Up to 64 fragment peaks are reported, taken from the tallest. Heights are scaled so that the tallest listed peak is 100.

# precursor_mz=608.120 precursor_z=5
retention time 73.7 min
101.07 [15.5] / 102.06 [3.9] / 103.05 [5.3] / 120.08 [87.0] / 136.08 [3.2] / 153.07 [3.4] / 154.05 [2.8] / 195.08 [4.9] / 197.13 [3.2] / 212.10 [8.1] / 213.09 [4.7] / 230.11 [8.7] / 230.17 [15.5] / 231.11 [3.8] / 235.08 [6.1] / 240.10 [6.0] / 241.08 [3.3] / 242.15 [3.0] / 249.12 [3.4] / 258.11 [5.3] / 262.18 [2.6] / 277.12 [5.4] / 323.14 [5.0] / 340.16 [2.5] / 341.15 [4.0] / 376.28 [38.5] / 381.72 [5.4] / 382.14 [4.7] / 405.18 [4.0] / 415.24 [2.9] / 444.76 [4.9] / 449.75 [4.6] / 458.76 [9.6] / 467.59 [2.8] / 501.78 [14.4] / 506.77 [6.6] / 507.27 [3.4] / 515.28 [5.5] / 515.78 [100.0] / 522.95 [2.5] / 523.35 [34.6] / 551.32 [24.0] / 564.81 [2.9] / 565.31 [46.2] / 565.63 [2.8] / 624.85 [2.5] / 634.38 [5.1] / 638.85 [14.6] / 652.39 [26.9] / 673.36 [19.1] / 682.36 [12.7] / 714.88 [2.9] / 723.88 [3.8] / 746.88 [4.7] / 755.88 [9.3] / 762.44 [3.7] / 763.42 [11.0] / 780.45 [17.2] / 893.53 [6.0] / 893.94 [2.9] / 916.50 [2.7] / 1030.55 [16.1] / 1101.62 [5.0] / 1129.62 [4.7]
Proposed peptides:
#1 (tmt)-RIEGGSSNVFSM(ox)FEQTQIQEFK(tmt) | 0.99
Formula: C128[13C]8H212N32[15N]2O42S
Backbone bonds with an ion: 13 of 21
Precursor neutral mass: 3035.564 Da
Explained peaks: [(101.07, "imm Q"), (102.06, "imm E"), (120.08, "imm F"), (212.10, "internal QT-H2O"), (230.11, "internal QT"), (230.17, "cleaved tag"), (235.08, "internal SM(ox)"), (240.10, "internal EQ-H2O"), (242.15, "internal QI"), (249.12, "internal FE-CO"), (258.11, "internal EQ"), (262.18, "y2++"), (277.12, "internal FE"), (376.28, "y1"), (381.72, "y4-H2O++"), (382.14, "internal FSM(ox)"), (405.18, "internal FEQ"), (415.24, "b6++"), (449.75, "b7-H2O++"), (458.76, "b7++"), (506.77, "b8-H2O++"), (507.27, "b8-NH3++"), (515.78, "b8++"), (523.35, "y2"), (565.31, "b9++"), (634.38, "y3-H2O"), (638.85, "b10++"), (652.39, "y3"), (673.36, "b11-H2O++"), (682.36, "b11++"), (746.88, "b12-H2O++"), (755.88, "b12++"), (762.44, "y4-H2O"), (763.42, "y4-NH3"), (780.45, "y4"), (893.53, "y5"), (893.94, "b14++"), (916.50, "b7"), (1030.55, "b8"), (1101.62, "a9"), (1129.62, "b9")]

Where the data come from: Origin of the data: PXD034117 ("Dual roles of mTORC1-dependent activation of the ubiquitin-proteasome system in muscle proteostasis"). The specimen is from Mus musculus. Sample conditions: material: skeletal muscle. Proteins were cut into peptides with trypsin. The mass spectrometer used for acquisition was Q Exactive HF.